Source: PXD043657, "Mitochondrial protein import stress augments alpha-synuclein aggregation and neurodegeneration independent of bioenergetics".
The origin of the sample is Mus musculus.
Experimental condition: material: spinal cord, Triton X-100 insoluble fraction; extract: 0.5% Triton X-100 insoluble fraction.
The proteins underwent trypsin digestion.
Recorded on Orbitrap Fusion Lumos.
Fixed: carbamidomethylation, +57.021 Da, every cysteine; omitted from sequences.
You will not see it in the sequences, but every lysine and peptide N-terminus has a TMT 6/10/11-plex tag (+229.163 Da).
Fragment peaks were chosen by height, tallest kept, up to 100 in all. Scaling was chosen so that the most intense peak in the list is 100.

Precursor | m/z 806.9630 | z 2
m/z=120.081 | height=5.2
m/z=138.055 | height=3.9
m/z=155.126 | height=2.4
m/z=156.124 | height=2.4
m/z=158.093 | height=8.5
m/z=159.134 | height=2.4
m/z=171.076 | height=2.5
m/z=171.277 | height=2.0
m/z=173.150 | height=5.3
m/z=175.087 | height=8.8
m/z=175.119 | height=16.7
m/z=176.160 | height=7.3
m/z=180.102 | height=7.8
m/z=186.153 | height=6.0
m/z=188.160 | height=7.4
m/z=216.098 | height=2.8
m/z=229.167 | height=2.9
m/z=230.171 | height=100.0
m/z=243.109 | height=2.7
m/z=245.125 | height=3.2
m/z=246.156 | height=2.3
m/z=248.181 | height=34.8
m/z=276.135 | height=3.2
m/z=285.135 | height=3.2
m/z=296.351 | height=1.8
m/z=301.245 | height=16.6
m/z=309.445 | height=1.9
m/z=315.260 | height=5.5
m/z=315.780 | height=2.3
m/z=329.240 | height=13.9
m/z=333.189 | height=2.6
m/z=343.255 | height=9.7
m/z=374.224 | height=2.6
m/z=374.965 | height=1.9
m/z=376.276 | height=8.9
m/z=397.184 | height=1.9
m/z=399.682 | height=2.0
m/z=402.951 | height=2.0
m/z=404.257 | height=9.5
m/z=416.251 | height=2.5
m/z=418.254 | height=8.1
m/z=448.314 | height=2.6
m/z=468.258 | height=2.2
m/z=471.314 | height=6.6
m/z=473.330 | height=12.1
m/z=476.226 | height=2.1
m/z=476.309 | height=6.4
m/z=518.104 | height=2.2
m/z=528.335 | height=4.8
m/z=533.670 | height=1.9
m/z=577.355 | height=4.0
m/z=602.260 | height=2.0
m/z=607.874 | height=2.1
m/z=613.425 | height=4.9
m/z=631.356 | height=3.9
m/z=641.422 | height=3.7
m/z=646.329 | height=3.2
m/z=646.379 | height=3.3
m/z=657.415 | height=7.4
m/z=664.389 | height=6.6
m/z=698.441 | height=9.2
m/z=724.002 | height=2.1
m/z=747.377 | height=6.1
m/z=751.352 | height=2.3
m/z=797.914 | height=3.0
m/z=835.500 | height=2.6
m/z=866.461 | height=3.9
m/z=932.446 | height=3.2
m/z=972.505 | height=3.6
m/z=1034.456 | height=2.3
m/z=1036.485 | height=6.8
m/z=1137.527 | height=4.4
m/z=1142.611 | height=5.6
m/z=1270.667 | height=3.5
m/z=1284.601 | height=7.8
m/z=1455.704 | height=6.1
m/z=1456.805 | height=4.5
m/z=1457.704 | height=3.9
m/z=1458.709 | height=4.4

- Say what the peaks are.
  {"y(1)": 175.12, "y(5)": 631.36, "y(8)": 972.51, "y(10)": 1142.61, "y(11)": 1270.67, "b(1)": 343.26, "b(2)": 471.31, "b(3)": 528.34, "b(4)": 641.42, "b(5)": 698.44, "b(6)": 835.50, "b(6)++": 418.25, "y(1)-NH3": 158.09, "a(1)": 315.26, "a(4)": 613.43, "imm. F": 120.08, "whole tag": 230.17}

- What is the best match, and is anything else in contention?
  * LQGLGHFQNTIR	secure

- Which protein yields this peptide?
  Dystonin (Dst, Q91ZU6), residues 5101 to 5112.

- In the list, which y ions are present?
  y1, y5, y8, y10 and y11.